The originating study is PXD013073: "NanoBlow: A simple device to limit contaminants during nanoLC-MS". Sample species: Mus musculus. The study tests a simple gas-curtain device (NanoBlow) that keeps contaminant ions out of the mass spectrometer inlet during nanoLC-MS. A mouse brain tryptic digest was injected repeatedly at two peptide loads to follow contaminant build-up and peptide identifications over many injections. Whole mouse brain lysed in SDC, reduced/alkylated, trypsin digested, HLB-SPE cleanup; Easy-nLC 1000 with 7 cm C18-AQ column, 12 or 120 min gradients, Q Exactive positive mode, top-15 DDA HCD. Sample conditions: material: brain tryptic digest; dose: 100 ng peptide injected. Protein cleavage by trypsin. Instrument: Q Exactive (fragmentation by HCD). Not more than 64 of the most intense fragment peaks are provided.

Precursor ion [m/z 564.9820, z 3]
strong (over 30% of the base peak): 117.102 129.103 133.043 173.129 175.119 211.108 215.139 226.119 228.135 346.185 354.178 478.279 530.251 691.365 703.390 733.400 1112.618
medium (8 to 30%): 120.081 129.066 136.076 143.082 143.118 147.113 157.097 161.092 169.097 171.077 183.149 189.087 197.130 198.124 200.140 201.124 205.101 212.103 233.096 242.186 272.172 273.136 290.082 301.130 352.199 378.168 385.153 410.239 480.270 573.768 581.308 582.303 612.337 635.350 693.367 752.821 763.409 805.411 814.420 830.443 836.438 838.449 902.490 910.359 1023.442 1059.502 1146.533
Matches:
* VQPQQPLAQPQPPHK - good
Modified residues: none
Precursor error: +7.9 ppm
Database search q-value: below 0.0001
Species: Mus musculus
Measured neutral mass: 1691.924 Da
Assigned peaks:
  129.10 y1-H2O
  147.11 y1
  200.14 a2
  211.11 b2-NH3
  228.14 b2
  352.20 y6(2+)
  354.18 internal QPQ
  410.24 internal QPLA
  478.28 y4
  581.31 b5
  612.34 y11-NH3(2+)
  635.35 internal PQQPLA
  703.39 y6
  733.40 y13(2+)
  814.42 y7-NH3
  902.49 y8
  1112.62 y10